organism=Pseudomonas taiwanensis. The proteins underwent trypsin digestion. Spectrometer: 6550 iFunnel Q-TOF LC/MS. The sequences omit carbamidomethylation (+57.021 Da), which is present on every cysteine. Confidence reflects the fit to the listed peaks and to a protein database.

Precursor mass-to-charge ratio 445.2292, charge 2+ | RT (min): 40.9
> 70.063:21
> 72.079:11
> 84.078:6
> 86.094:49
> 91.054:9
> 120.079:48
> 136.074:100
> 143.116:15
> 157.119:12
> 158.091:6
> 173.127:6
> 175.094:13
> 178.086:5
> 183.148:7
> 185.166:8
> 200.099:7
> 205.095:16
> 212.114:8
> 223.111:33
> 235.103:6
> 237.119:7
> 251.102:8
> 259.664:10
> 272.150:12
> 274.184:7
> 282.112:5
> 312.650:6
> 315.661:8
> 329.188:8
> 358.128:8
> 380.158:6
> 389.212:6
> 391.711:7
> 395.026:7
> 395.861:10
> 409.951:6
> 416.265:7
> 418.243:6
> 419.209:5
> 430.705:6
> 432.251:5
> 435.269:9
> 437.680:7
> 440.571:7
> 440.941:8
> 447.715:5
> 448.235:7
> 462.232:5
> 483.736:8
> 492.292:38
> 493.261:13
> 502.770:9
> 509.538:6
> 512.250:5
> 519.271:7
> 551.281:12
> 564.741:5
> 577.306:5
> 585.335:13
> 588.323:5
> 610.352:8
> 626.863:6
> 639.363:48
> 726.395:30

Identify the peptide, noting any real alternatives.
YSFGFLR (confidence 98%)

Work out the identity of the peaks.
y3 at 435.269 | y4 at 492.292 | y5 at 639.363 | y6 at 726.395 | b2 at 251.102 | y1-NH3 at 158.091 | y3-NH3 at 418.243 | b3-H2O at 380.158 | a2 at 223.111 | int FG at 205.095 | immonium L/I at 86.094 | immonium F at 120.079 | immonium Y at 136.074

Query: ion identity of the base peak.
m/z 136.074 is identified as immonium Y, representing the immonium ion of tyrosine.

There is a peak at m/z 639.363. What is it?
m/z 639.363 is labelled y5, which refers to the last 5 residues (FGFLR), charge 1+.

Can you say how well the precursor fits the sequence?
The theoretical value, m/z 445.2320, yields a relative error of -6.2 ppm.